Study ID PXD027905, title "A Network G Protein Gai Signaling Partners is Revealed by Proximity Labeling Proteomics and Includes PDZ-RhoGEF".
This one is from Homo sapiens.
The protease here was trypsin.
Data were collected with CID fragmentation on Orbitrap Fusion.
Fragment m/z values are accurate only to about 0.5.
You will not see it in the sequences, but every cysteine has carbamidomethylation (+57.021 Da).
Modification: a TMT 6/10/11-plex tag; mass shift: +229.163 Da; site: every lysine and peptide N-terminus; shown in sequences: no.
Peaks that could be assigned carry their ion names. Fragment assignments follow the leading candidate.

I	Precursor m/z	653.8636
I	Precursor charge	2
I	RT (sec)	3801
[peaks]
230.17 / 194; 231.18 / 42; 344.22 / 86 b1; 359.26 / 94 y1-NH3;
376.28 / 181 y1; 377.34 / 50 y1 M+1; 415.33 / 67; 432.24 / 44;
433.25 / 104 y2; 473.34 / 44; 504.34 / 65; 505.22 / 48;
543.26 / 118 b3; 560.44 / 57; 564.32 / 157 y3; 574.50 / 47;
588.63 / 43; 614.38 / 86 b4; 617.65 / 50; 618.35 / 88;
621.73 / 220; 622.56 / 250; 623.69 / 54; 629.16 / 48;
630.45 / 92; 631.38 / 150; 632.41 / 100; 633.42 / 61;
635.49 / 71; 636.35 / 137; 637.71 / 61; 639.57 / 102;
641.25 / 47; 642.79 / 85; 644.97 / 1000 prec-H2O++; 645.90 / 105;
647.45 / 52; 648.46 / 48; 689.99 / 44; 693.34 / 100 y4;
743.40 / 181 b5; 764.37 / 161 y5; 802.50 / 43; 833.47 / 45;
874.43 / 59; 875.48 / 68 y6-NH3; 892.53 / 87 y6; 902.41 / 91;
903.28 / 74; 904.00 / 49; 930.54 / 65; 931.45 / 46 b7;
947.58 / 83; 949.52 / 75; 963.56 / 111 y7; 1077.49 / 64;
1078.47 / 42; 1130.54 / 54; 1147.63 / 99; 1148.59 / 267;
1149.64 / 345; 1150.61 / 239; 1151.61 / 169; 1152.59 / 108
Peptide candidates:
1) NAQAEMGK - very high, 99%
Modifications: only the fixed ones | Chemical formula: C49[13C]8H97N13[15N]2O17S | Monoisotopic mass: 1305.7117 Da | Organism: Homo sapiens | Order not fixed by the main ion series: none